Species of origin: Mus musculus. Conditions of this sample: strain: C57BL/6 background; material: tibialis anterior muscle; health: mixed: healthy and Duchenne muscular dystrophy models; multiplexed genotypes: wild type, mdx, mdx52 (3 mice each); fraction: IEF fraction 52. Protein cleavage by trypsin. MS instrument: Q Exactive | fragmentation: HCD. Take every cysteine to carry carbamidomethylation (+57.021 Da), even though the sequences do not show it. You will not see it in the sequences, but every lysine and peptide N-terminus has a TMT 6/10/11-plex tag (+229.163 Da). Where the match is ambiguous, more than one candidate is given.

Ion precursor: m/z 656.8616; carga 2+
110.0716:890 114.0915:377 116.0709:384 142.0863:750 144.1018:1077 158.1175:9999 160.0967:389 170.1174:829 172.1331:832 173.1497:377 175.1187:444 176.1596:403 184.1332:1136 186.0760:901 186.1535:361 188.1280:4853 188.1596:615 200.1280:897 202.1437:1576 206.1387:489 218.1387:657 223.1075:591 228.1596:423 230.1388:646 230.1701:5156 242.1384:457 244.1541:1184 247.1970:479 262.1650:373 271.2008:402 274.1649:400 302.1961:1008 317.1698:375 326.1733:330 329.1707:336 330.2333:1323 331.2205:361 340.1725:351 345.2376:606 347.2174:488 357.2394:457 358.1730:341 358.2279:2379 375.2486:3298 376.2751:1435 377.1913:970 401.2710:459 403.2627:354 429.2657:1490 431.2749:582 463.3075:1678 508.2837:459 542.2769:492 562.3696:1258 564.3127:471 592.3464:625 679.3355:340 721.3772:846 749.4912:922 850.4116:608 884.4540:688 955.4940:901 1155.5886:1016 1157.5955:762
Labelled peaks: y1 376.28, y2 463.31, y3 592.35, y5 884.45, y6 955.49, b1 358.23, b2 429.27, b4 721.38, b5 850.41, a1 330.23, a2 401.27, tag ion 230.17
Proposed peptides: {"QAYEQ[Deamidated]SK": "98%"}
Modifications: deamidation on Q5; Share of listed intensity explained: 27%; Bonds covered: 5 of 6; From protein: Nebulin (Neb, A0A571BF58); Protein's organism: Mus musculus; Measured neutral mass: 1311.709 Da